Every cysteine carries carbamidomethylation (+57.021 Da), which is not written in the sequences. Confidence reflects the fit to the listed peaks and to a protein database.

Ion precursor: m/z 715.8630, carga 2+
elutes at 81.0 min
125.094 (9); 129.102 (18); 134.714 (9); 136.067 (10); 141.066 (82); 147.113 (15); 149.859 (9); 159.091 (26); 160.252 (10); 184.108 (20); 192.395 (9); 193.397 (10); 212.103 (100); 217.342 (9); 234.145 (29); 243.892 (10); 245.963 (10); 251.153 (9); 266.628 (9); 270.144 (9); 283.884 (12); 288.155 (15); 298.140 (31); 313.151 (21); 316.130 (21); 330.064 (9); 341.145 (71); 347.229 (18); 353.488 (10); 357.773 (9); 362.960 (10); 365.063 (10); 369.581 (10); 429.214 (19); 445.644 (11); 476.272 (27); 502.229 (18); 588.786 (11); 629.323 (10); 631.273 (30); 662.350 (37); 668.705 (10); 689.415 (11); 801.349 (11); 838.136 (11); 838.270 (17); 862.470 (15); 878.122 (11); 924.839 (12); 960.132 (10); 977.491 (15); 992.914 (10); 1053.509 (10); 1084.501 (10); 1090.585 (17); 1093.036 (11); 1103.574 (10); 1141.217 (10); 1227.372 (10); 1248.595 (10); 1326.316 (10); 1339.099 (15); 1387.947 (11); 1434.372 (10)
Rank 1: (carb)-PAEIDSLWEISK
Confidence: near certain, 99%
Molecular formula: C64H99N15O22
Explained intensity: 53%
Bond coverage: 10 of 11
Neutral mass: 1429.711 Da
Annotation:
125.094 (9) n/a; 129.102 (18) y1-H2O+; 134.714 (9) n/a; 136.067 (10) n/a; 141.066 (82) b1+; 147.113 (15) y1+; 149.859 (9) n/a; 159.091 (26) imm(W); 160.252 (10) n/a; 184.108 (20) a2+; 192.395 (9) n/a; 193.397 (10) n/a; 212.103 (100) b2+; 217.342 (9) n/a; 234.145 (29) y2+; 243.892 (10) n/a; 245.963 (10) n/a; 251.153 (9) n/a; 266.628 (9) n/a; 270.144 (9) n/a; 283.884 (12) n/a; 288.155 (15) n/a; 298.140 (31) n/a; 313.151 (21) a3+; 316.130 (21) int WE; 330.064 (9) n/a; 341.145 (71) b3+; 347.229 (18) y3+; 353.488 (10) n/a; 357.773 (9) n/a; 362.960 (10) n/a; 365.063 (10) n/a; 369.581 (10) n/a; 429.214 (19) int LWE; 445.644 (11) n/a; 476.272 (27) y4+; 502.229 (18) int DSLW; 588.786 (11) n/a; 629.323 (10) n/a; 631.273 (30) n/a; 662.350 (37) y5+; 668.705 (10) n/a; 689.415 (11) n/a; 801.349 (11) n/a; 838.136 (11) n/a; 838.270 (17) n/a; 862.470 (15) y7+; 878.122 (11) n/a; 924.839 (12) n/a; 960.132 (10) n/a; 977.491 (15) y8+; 992.914 (10) n/a; 1053.509 (10) n/a; 1084.501 (10) b9+; 1090.585 (17) y9+; 1093.036 (11) n/a; 1103.574 (10) n/a; 1141.217 (10) n/a; 1227.372 (10) n/a; 1248.595 (10) n/a; 1326.316 (10) n/a; 1339.099 (15) n/a; 1387.947 (11) n/a; 1434.372 (10) n/a

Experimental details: Organism(s): Homo sapiens. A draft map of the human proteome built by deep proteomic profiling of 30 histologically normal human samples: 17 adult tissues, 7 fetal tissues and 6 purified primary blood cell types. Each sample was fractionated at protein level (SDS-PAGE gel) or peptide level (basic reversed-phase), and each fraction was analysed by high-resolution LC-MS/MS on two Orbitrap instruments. The sample: clinical group: histologically normal; time: adult; material: heart; extract: basic reversed-phase peptide fractionation; method: basic reversed-phase fractionation, LTQ Orbitrap Elite; fraction: 09. Enzyme: trypsin. Tandem mass spectra were obtained by HCD.